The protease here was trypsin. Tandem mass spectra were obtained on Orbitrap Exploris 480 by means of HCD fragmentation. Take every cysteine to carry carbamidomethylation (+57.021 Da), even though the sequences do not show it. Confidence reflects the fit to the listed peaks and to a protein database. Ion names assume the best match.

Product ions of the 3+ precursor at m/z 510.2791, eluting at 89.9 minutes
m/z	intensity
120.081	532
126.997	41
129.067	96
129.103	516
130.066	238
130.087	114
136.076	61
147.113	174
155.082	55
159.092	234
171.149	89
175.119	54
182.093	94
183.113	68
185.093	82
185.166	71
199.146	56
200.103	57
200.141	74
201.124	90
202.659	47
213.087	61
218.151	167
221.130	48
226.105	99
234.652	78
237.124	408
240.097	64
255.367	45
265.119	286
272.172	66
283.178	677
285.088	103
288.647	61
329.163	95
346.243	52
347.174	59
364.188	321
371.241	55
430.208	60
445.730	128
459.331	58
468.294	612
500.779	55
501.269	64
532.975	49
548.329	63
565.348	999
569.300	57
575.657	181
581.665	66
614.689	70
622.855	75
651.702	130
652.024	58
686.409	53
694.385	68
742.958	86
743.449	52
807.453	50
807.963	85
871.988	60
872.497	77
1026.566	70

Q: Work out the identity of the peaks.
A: y1 = 175.119 | y2 = 272.172 | y3 = 371.241 | y4 = 468.294 | y4^2 = 234.652 | y5 = 565.348 | y5^2 = 283.178 | b2 = 265.119 | b3 = 364.188 | a2 = 237.124 | int VV-CO = 171.149 | int LS-H2O = 183.113 | int DP-CO = 185.093 | int VV = 199.146 | int LS = 201.124 | int DP = 213.087 | imm. Y = 136.076 | imm. W = 159.092

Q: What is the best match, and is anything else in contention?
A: {"TYVVLSWDPPVPR": "99%"}

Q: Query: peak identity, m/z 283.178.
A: At m/z 283.178: y5^2, corresponding to the last 5 residues (PPVPR), charge 2+.

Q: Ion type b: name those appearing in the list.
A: b2 and b3.

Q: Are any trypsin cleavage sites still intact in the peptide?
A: No missed cleavages.